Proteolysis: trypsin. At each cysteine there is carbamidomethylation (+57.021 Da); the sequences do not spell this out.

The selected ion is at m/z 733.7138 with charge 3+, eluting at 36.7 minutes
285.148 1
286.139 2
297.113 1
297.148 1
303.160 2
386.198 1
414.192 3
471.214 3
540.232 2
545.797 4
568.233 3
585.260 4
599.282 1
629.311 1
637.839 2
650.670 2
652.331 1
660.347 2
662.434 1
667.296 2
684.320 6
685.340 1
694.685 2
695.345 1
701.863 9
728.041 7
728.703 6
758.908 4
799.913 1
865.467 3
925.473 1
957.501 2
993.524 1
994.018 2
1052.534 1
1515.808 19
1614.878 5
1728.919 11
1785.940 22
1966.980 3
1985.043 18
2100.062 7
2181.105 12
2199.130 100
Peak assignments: 660.347 is y_6, 637.839 is y_12++, 701.863 is y_13++, 1515.808 is y_14, 1614.878 is y_15, 1728.919 is y_16, 1785.940 is y_17, 957.501 is y_18++, 1985.043 is y_19, 2100.062 is y_20, 286.139 is b_3, 414.192 is b_4, 471.214 is b_5, 585.260 is b_6, 684.320 is b_7, 925.473 is b_9, 568.233 is b_6-NH3, 667.296 is b_7-NH3, 728.041 is p-NH3+++, 2199.130 is p
Rank 1: VDAQGNVIQANPGFKPSSEIK, 99%
Mods: none; Molecular formula: C96H155N27O32; Calculated mass: 2198.1331 Da; Explained intensity: 80%; Bond coverage: 10 of 20; Residues whose order the peaks leave open: A10-K15, P16-K21